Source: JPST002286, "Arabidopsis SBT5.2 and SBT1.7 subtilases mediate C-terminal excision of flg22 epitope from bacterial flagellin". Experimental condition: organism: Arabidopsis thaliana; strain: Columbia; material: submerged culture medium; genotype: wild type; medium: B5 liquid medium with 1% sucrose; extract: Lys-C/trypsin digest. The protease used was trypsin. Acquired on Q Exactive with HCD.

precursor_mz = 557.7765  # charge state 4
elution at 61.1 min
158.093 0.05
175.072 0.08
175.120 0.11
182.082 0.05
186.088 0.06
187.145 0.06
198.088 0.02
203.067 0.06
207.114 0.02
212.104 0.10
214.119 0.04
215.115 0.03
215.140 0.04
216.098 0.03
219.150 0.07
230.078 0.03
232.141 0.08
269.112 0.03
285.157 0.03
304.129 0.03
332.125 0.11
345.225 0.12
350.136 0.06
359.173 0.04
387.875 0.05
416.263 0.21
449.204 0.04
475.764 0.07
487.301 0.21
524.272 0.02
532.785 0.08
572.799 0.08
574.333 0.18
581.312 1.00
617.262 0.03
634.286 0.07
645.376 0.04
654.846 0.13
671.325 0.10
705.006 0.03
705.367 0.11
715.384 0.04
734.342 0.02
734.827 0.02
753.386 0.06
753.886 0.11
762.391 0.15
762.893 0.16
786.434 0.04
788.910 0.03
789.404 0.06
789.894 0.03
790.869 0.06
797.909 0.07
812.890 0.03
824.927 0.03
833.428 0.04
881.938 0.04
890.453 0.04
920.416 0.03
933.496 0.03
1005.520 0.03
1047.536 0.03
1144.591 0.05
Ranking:
  DSFVNAANTFPNFANSVTRR (near certain, 99%)
Molecular formula: C97H146N30O31
Calculated monoisotopic mass: 2227.0770 Da
Error: -0.1 ppm
Matched intensity: 68%
Protein match: Endochitinase At2g43590 (At2g43590, O24658)
Observed mass: 2227.077 Da
Ions assigned:
158.09,y1-NH3
175.07,a2
175.12,y1
186.09,NA internal
198.09,NT-H2O internal
203.07,b2
212.10,PN internal
214.12,VN internal
216.10,NT internal
285.16,VNA internal
332.13,b3-H2O
350.14,b3
359.17,FPN internal
387.88,y10+++
449.20,b4
475.76,y8++
524.27,y9-NH3++
532.79,y9++
572.80,y10-NH3++
581.31,y10++
617.26,b6-NH3
634.29,b6
654.85,y11++
705.37,y12++
715.38,y6-NH3
753.39,y13-H2O++
753.89,y13-H2O++ M+1
762.39,y13++
762.89,y13++ M+1
788.91,y14-H2O++
789.40,y14-NH3++
797.91,y14++
833.43,y15++
881.94,y16-NH3++
890.45,y16++
920.42,b9
933.50,y8-NH3
1047.54,y9-NH3
1144.59,y10-NH3